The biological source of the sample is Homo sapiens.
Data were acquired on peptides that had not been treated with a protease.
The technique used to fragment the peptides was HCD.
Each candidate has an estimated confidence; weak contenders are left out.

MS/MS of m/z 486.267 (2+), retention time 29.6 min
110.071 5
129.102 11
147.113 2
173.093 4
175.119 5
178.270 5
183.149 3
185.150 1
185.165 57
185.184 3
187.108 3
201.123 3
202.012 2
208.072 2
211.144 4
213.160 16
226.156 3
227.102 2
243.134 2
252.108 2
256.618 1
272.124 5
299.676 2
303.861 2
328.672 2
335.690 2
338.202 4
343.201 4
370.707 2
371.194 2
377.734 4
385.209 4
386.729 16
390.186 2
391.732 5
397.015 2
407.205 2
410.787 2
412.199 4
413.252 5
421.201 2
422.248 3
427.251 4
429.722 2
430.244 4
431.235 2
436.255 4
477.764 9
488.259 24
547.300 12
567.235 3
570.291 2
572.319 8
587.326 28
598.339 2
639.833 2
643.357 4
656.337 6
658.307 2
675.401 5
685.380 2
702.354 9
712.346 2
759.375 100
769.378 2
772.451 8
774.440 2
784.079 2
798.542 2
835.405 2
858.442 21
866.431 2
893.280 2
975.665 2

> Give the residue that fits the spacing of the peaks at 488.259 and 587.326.
Peak-to-peak difference 99.067; matches valine (V), residue mass 99.068.

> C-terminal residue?
Arginine [R].

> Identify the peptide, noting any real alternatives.
IVGDVGGAQR, 99%

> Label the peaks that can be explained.
175.119 = y1, 185.165 = a2, 213.160 = b2, 272.124 = int(VGD), 371.194 = int(VGDV), 385.209 = b4, 429.722 = y9^2, 431.235 = y4, 488.259 = y5, 587.326 = y6, 702.354 = y7, 759.375 = y8, 858.442 = y9

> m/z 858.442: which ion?
The ion observed at m/z 858.442 is y9. It represents the last 9 residues (VGDVGGAQR), charge 1+.

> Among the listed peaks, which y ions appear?
y1, y4, y5, y6, y7, y8 and y9.

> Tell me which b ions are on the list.
b2 and b4.

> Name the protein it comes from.
Phospholysine phosphohistidine inorganic pyrophosphate phosphatase (LHPP, Q9H008), residues 216 to 225.